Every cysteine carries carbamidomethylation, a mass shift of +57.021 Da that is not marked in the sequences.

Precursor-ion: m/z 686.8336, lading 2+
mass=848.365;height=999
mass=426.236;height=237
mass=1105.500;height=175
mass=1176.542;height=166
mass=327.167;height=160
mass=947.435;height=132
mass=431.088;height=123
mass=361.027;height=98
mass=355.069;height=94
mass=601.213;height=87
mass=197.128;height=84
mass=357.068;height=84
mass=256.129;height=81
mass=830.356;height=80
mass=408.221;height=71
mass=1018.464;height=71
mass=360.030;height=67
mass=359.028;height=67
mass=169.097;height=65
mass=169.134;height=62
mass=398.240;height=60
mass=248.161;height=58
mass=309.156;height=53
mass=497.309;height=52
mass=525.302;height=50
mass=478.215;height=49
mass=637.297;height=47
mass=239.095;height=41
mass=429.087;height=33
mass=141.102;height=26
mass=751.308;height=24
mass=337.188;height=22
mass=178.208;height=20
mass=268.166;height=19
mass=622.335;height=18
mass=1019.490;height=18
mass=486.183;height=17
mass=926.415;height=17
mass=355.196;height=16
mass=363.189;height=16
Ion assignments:
internal PA-CO	141.102
internal PA	169.097
a2	169.134
b2	197.128
y2	248.161
internal PAS	256.129
b3	268.166
internal PASA	327.167
b4-H2O	337.188
b4	355.196
y3	363.189
a5	398.240
b5-H2O	408.221
b5	426.236
y4	478.215
internal PSADD	486.183
a6	497.309
b6	525.302
internal PSADDD	601.213
y13++	637.297
y7	751.308
y8-H2O	830.356
y8	848.365
y9	947.435
y10	1018.464
y11	1105.500
y12	1176.542
First choice: VPASAVPSADDDTK
Estimated probability: 99%
Mods: none
Chemical formula: C57H93N15O24
Calculated mass: 1371.6518 Da
Mass error: +0.6 ppm
Backbone bonds with an ion: 10 of 13
Protein: Serine/threonine-protein kinase receptor (LOC113493430, A0A7E5VG00)
Position in protein: 163-176
Protein's organism: Trichoplusia ni
Order taken from the database: S8-D10, T13-K14

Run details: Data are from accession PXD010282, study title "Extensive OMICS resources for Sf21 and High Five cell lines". Organisms in this study: Spodoptera frugiperda and Trichoplusia ni. Sample conditions: strain: High Five; material: cells; extract: tryptic peptides, high pH reversed-phase prefractionated; method: MaxQuant Andromeda peak list, HCD FTMS. Digest: trypsin. Where isotope peaks gave a fragment's charge, it was converted to its singly charged m/z.